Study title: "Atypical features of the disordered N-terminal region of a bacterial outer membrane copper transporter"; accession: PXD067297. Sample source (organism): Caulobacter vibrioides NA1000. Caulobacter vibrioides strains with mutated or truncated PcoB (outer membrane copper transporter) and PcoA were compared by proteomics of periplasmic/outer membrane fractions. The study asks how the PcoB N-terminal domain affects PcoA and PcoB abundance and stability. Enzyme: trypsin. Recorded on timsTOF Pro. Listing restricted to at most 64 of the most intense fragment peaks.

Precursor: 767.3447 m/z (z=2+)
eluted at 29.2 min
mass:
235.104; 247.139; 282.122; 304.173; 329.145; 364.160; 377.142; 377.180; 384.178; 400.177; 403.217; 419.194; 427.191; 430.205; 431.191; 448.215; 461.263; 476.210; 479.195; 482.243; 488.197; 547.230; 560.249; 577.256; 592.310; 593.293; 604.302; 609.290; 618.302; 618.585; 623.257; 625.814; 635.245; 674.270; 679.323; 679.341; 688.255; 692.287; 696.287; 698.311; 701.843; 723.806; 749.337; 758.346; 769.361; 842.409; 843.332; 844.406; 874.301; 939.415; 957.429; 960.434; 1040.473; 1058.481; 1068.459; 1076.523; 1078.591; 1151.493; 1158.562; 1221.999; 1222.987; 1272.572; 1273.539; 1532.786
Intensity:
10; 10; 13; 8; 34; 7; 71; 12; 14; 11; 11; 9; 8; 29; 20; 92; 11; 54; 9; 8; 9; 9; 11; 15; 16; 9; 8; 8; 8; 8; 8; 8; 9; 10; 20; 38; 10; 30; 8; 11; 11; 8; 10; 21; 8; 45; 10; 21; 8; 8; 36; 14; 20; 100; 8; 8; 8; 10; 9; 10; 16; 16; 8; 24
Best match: FGGDVTDYSMTGGVK
Posterior probability: 99%
Modified residues: none
Calculated mass: 1532.6817 Da
Precursor mass error: -4.5 ppm
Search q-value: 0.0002
Protein match: TonB-dependent outer membrane receptor (CCNA_01149, A0A0H3C8R7)
Neutral mass: 1532.675 Da
Specificity: one end was not made by the enzyme
Fragment ions:
592.310,y6
679.341,y7 +S
842.409,y8 +Y
957.429,y9 +D
1058.481,y10 +T
1272.572,y12 +DV
377.142,b4
476.210,b5 +V
577.256,b6 +T
692.287,b7 +D
939.415,y9-H2O
1040.473,y10-H2O
674.270,b7-H2O
448.215,a5
758.346,p-H2O++
329.145,internal GGDV